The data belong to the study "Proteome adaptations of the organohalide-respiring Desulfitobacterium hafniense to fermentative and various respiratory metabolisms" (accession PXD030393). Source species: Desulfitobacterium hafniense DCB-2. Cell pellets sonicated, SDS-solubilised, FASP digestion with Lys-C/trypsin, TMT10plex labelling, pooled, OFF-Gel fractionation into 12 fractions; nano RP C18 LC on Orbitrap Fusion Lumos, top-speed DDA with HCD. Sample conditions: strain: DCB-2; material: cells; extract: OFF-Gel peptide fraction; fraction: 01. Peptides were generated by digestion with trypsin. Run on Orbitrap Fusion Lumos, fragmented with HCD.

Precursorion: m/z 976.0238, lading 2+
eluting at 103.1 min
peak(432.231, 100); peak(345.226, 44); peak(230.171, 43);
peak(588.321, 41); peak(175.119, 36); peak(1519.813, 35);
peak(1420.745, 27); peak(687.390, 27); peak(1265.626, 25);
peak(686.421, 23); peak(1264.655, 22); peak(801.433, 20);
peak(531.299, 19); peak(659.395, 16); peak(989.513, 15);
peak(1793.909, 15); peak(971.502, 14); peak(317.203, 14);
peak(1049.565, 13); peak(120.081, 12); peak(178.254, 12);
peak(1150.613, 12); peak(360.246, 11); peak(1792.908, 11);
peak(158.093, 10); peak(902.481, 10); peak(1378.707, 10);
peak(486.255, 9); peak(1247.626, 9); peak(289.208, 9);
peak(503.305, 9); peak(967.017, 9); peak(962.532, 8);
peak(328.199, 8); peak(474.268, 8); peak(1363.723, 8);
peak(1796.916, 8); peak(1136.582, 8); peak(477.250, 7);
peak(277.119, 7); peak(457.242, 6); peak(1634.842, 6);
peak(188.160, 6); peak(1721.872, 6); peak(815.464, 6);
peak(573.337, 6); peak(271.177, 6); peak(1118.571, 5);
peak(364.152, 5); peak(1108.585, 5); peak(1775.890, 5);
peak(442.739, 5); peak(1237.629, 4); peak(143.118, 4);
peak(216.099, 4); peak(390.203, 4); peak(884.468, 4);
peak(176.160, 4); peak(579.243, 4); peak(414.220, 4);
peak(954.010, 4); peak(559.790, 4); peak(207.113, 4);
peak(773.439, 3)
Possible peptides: {"[TMT6plex]-SDVGVNTSFELVEGLR": "99%"}
Monoisotopic mass: 1950.0261 Da | Precursor error: +3.6 ppm | Intensity explained: 85% | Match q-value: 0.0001 | Precursor neutral mass: 1950.033 Da | Residues whose order the peaks leave open: G14-L15
Annotation: imm. F = 120.08, y1-NH3 = 158.09, y1 = 175.12, NT internal = 216.10, whole tag = 230.17, y2-NH3 = 271.18, FE internal = 277.12, a1 = 289.21, b1 = 317.20, y3-NH3 = 328.20, y3 = 345.23, SFE internal = 364.15, FEL internal = 390.20, b2-H2O = 414.22, b2 = 432.23, y4-NH3 = 457.24, y4 = 474.27, a3 = 503.31, b3 = 531.30, y5 = 573.34, b4 = 588.32, a5 = 659.40, y6 = 686.42, b5 = 687.39, a6 = 773.44, b6 = 801.43, y7 = 815.46, b7-H2O = 884.47, b7 = 902.48, y8 = 962.53, parent-H2O^2 = 967.02, b8-H2O = 971.50, b8 = 989.51, y9 = 1049.57, a9 = 1108.59, b9-H2O = 1118.57, b9 = 1136.58, y10 = 1150.61, a10 = 1237.63, y11 = 1264.66, b10 = 1265.63, y12 = 1363.72, b11 = 1378.71, y13 = 1420.75, y14 = 1519.81, y15 = 1634.84